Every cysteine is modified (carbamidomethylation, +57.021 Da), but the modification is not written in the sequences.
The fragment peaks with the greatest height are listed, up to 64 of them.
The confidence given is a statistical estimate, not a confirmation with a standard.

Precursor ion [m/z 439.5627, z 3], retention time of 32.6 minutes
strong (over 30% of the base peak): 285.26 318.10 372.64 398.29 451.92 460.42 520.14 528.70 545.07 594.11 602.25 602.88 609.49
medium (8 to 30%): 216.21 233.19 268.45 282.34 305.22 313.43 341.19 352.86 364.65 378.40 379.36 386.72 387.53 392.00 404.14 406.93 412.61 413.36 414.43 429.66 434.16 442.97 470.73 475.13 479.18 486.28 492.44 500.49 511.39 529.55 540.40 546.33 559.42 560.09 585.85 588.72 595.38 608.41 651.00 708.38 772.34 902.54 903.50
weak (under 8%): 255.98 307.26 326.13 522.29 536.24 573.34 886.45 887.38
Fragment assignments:
- y3 +NGK, 318.10
- y5 +NI, 545.07
- y6 +Y, 708.38
- y8^2 +PN, 460.42
- y9^2 +H, 528.70
- y10^2 +F, 602.25
- b3 +LFH, 398.29
- b5 +PN, 609.49
- b5^2, 305.22
- b6 +Y, 772.34
- b6^2, 386.72
- b7 +N, 886.45
- b8^2 +I, 500.49
- b10^2 +NG, 585.85
- a2, 233.19
Peptide: LFHPNYNINGK 99%
Modifications: none
Formula: C61H89N17O16
Calculated monoisotopic mass: 1315.6673 Da
Error: -0.8 ppm
Share of listed intensity explained: 38%
Backbone bonds with an ion: 8 of 10
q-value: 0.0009
Source protein: Complement factor B (CFB, P00751)
Precursor neutral mass: 1315.666 Da
Specificity: one end was not made by the enzyme

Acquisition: organism=Homo sapiens. Protease used: trypsin. How were the spectra acquired? On LTQ Orbitrap Elite, using CID. Expect fragment mass errors of up to 0.5 m/z.